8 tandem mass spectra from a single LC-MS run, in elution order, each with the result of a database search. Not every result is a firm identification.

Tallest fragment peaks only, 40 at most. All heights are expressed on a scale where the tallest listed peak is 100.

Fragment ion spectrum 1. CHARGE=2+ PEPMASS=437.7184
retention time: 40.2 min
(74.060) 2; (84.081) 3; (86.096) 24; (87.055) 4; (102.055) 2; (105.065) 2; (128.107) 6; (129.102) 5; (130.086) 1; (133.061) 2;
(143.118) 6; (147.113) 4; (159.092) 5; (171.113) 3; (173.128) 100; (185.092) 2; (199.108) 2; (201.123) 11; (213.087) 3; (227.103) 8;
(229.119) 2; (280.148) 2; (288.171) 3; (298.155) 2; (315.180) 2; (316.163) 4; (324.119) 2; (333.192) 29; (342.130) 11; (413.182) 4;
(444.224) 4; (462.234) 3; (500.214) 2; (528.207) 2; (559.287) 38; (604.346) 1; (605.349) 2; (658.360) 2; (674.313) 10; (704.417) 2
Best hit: SLDEWPK (40%); alternatively SLDEPWK (15%); alternatively something else (45%)
Peak annotations (top candidate): 84.08 -> immonium K-17 | 86.10 -> immonium L/I | 102.06 -> immonium E | 129.10 -> y1-18 | 130.09 -> y1-17 | 147.11 -> y1 | 159.09 -> immonium W | 173.13 -> a2 | 201.12 -> b2 | 229.12 -> int. LD | 280.15 -> y4(2+) | 413.18 -> int. EWP | 528.21 -> int. DEWP | 559.29 -> y4 | 674.31 -> y5

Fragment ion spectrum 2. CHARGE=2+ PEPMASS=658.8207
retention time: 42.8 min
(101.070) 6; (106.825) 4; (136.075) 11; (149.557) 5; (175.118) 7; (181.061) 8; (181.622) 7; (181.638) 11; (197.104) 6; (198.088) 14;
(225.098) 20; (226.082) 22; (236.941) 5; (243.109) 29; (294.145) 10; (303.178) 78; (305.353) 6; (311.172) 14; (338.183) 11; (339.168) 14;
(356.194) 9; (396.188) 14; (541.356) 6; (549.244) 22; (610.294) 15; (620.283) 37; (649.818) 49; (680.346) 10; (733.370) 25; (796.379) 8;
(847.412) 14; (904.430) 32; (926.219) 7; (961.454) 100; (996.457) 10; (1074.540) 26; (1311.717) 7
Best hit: QNIGGNLAMDQR (99%)
Cleavages seen: 9 of 11
Order not shown by the fragments: Q1-N2, M9-D10
Peak annotations: 101.07 -> a1 | 175.12 -> y1 | 225.10 -> b2-18 | 226.08 -> b2-17 | 243.11 -> b2 | 303.18 -> y2 | 338.18 -> b3-18 | 339.17 -> b3-17 | 356.19 -> b3 | 396.19 -> b4-17 | 549.24 -> y4 | 620.28 -> y5 | 649.82 -> prec-18(2+) | 733.37 -> y6 | 847.41 -> y7 | 904.43 -> y8 | 961.45 -> y9 | 996.46 -> b10-18 | 1074.54 -> y10

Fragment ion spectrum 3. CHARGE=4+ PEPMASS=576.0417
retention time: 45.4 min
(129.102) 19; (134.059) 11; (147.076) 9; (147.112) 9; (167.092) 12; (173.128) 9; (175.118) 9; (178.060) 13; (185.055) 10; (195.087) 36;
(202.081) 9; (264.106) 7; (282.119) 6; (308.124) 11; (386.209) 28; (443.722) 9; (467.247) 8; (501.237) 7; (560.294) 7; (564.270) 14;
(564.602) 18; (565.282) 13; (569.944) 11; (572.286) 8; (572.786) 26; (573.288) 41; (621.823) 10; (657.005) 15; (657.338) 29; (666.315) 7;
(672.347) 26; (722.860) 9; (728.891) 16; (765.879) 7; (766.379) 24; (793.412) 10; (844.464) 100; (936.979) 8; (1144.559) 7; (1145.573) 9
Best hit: M(ox)GKPGQTEITLKDDLPDRDR (98%)
Cleavages seen: 10 of 19
Order not shown by the fragments: M1-K3, P4-T7, L15-D19
Peak annotations: 175.12 -> y1 | 386.21 -> y6(2+) | 443.72 -> y7(2+) | 501.24 -> y8(2+) | 565.28 -> y9(2+) | 621.82 -> y10(2+) | 657.01 -> y17(3+) | 657.34 -> y17(3+) 13C | 672.35 -> y11(2+) | 728.89 -> y12(2+) | 765.88 -> b14(2+) | 793.41 -> y13(2+)

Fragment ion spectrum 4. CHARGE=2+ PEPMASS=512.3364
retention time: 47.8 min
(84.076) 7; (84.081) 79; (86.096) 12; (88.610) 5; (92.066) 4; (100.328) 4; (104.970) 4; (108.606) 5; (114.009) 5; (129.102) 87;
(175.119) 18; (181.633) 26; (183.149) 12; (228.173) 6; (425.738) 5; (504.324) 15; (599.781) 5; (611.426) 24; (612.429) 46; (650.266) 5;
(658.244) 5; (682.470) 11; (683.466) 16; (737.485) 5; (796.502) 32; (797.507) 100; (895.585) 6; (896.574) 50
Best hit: KVNAPLLLR (99%)
Cleavages seen: 5 of 8
Order not shown by the fragments: P5-L8
Peak annotations: 84.08 -> immonium K-17 | 86.10 -> immonium L/I | 175.12 -> y1 | 228.17 -> b2 | 611.43 -> y5 | 682.47 -> y6 | 796.50 -> y7 | 895.59 -> y8

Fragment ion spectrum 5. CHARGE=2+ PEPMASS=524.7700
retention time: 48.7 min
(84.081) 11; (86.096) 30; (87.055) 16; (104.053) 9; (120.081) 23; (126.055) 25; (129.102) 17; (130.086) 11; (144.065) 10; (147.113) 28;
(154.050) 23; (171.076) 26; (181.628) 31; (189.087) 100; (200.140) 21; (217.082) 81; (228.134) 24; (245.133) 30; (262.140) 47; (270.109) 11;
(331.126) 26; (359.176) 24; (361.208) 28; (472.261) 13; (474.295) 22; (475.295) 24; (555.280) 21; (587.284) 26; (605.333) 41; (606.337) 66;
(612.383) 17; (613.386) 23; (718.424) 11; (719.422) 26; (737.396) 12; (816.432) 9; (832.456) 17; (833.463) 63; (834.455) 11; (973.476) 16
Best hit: SENIMLVDK (99%)
Cleavages seen: 7 of 8
Order not shown by the fragments: S1-E2
Peak annotations: 84.08 -> immonium K-17 | 86.10 -> immonium L/I | 87.06 -> immonium N | 104.05 -> immonium M | 129.10 -> y1-18 | 130.09 -> y1-17 | 147.11 -> y1 | 189.09 -> a2 | 200.14 -> int. NI-28 | 217.08 -> b2 | 228.13 -> int. NI | 245.13 -> int. IM | 262.14 -> y2 | 331.13 -> b3 | 359.18 -> int. NIM | 361.21 -> y3 | 472.26 -> int. NIML | 474.30 -> y4 | 605.33 -> y5 | 718.42 -> y6 | 832.46 -> y7

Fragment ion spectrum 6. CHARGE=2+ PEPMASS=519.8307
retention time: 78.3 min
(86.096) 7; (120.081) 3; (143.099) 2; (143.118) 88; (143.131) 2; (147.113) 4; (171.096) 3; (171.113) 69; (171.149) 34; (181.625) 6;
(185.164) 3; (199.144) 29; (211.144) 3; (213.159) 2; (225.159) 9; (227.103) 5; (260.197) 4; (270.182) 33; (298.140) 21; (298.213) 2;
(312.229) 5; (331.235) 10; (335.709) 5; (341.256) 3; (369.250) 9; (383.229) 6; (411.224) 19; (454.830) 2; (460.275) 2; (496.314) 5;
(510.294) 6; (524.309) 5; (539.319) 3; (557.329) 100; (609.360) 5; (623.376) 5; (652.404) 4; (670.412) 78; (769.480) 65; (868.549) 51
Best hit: AVVVLPEALK (99%)
Cleavages seen: 8 of 9
Order not shown by the fragments: A1-V2
Peak annotations: 86.10 -> immonium L/I | 143.12 -> a2 | 147.11 -> y1 | 171.11 -> b2 | 171.15 -> int. VV-28 | 185.16 -> int. VL-28 | 199.14 -> int. VV | 211.14 -> int. LP | 213.16 -> int. VL | 227.10 -> int. PE | 260.20 -> y2 | 270.18 -> b3 | 298.14 -> int. PEA | 298.21 -> int. VVV | 312.23 -> int. VVL | 331.24 -> y3 | 335.71 -> y6(2+) | 341.26 -> a4 | 369.25 -> b4 | 411.22 -> int. LPEA | 460.28 -> y4 | 539.32 -> y5-18 | 557.33 -> y5 | 652.40 -> y6-18 | 670.41 -> y6 | 769.48 -> y7 | 868.55 -> y8

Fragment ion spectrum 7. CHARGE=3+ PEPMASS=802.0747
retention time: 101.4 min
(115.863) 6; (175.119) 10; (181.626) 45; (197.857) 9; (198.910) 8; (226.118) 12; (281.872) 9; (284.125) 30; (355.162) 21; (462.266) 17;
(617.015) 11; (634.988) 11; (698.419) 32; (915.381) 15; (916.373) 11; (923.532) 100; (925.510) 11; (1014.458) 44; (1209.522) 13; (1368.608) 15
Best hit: HDGTVEFEVPADAIPQPIVVDR (90%)
Cleavages seen: 6 of 21
Order not shown by the fragments: H1-E8, P10-A13, P15-Q16, P17-D21
Peak annotations: 175.12 -> y1 | 226.12 -> int. PQ | 284.13 -> int. PAD | 355.16 -> int. PADA | 462.27 -> y8(2+) | 698.42 -> y6 | 915.38 -> b8 | 923.53 -> y8 | 1014.46 -> b9 | 1368.61 -> b13

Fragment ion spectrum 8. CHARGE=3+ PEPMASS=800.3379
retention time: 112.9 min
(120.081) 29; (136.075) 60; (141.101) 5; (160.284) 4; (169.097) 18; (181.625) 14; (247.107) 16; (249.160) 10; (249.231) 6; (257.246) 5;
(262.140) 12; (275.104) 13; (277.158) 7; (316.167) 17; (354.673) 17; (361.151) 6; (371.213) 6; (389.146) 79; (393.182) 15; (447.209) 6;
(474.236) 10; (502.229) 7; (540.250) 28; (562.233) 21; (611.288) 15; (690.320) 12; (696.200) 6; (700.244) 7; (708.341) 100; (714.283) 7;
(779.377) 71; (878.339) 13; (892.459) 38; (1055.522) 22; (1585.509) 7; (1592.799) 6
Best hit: (pyro)-QYNLDNM(ox)M(ox)DGFYIAPAFMDK (99%)
Cleavages seen: 12 of 19
Order not shown by the fragments: Q1-Y2, D5-M7, M8-F11, D19-K20
Peak annotations: 120.08 -> immonium F | 136.08 -> immonium Y | 141.10 -> int. AP-28 | 169.10 -> int. AP | 247.11 -> a2 | 249.16 -> int. YI-28 | 262.14 -> y2 | 275.10 -> b2 | 277.16 -> int. YI | 316.17 -> int. PAF | 354.67 -> y6(2+) | 361.15 -> a3 | 389.15 -> b3 | 393.18 -> y3 | 447.21 -> int. PAFM | 474.24 -> a4 | 502.23 -> b4 | 540.25 -> y4 | 562.23 -> int. PAFMD | 611.29 -> y5 | 690.32 -> y6-18 | 708.34 -> y6 | 714.28 -> b6-17 | 779.38 -> y7 | 878.34 -> b7 | 892.46 -> y8 | 1055.52 -> y9

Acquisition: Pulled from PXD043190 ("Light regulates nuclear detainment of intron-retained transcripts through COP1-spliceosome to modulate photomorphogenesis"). The specimen is from Arabidopsis thaliana. Sample details: genotype: DCS1 overexpression (YFP tag); treatment: immunoprecipitation bait DCS1 (YFP tag). The digest was prepared with trypsin. For these measurements the instrument was Orbitrap Fusion and fragmentation was done by HCD.